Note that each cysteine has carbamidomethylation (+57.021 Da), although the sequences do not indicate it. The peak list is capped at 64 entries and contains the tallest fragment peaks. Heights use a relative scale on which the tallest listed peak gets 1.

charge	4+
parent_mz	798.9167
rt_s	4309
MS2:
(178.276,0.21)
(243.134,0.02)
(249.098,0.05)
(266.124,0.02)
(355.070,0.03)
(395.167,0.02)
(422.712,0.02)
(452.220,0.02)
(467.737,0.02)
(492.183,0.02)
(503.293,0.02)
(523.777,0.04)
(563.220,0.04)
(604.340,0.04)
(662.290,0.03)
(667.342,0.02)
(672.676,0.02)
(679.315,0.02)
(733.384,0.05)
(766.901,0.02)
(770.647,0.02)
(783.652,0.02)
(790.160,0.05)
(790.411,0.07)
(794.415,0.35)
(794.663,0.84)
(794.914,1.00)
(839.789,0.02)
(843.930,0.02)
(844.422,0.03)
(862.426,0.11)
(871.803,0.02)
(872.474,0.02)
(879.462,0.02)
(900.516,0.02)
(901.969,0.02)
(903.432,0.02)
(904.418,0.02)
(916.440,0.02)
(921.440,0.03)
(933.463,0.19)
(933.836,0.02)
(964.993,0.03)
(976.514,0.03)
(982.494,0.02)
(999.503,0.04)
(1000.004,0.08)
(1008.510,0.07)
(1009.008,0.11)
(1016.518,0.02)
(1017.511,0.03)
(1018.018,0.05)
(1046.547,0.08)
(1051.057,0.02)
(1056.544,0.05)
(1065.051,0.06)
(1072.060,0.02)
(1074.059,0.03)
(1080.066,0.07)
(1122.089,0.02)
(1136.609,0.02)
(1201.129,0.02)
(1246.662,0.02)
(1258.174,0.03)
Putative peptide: QHENAVLELGTVQREIESLIAEETNNKK 0.99
Mods: none
Explained intensity: 82%
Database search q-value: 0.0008
From protein: Structural maintenance of chromosomes protein 3 (SMC3, P47037)
Precursor neutral mass: 3191.638 Da
Residues the ladder does not order: N4-A5, G10-E17, N25-K28
Interpreted peaks: 503.293 is y4, 604.340 is y5, 733.384 is y6, 862.426 is y7, 933.463 is y8, 1046.547 is y9, 523.777 is y9^2, 1246.662 is y11, 1080.066 is y19^2, 1136.609 is y20^2, 1201.129 is y21^2, 871.803 is y23^3, 976.514 is y26^3, 766.901 is y27^4, 266.124 is b2, 395.167 is b3, 679.315 is b6, 921.440 is b8, 1017.511 is b18^2, 1074.059 is b19^2, 844.422 is y7-H2O, 422.712 is y7-H2O^2, 916.440 is y8-NH3, 249.098 is b2-NH3, 492.183 is b4-NH3, 563.220 is b5-NH3, 662.290 is b6-NH3, 903.432 is b8-H2O, 904.418 is b8-NH3, 452.220 is b8-H2O^2, 1016.518 is b9-H2O, 843.930 is b15-H2O^2, 964.993 is b17-H2O^2, 1008.510 is b18-H2O^2, 1009.008 is b18-NH3^2, 1065.051 is b19-H2O^2, 1122.089 is b20-NH3^2, 794.415 is precursor-H2O^4, 794.663 is precursor-NH3^4, 243.134 is internal-LE, 794.914 is precursor-NH3^4 13C, 1018.018 is b18^2 13C

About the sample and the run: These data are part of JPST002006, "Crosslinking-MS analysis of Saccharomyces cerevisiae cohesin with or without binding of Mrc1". Origin (species): Saccharomyces cerevisiae. Crosslinking mass spectrometry of purified Saccharomyces cerevisiae cohesin mixed with the replication fork factors Tof1-Csm3 and Chl1, with or without Mrc1, was used to map direct protein contacts between replisome components and cohesin. Crosslinked peptides were enriched by size exclusion chromatography fractionation before LC-MS. Conditions of this sample: material: purified proteins (cohesin, Tof1-Csm3, Chl1); treatment: with Mrc1; extract: size exclusion chromatography crosslink enrichment; fraction: SEC fraction 7. Proteolysis: trypsin. The instrument was Orbitrap Fusion Lumos.